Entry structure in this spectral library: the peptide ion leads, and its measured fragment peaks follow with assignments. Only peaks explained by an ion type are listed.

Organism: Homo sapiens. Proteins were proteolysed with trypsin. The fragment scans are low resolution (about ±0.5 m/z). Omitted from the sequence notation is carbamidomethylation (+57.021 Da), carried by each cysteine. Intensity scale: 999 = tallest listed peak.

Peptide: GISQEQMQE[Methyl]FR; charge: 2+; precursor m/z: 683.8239
120.1 753 F immonium
143.1 949 a2
171.0 502 b2
175.0 624 y1
258.2 315 b3
322.2 388 y2
465.2 557 y3
546.4 350 y8-18^2+
593.4 601 y4
594.2 219 y4 M+1
655.3 238 y10^2+
724.4 787 y5
725.4 329 y5 M+1
852.5 799 y6
853.4 310 y6 M+1
902.5 212 b8
981.4 999 y7
982.4 501 y7 M+1
1092.5 227 y8-17
1109.4 210 y8
1196.5 557 y9
1197.5 353 y9 M+1
Probability: 0.90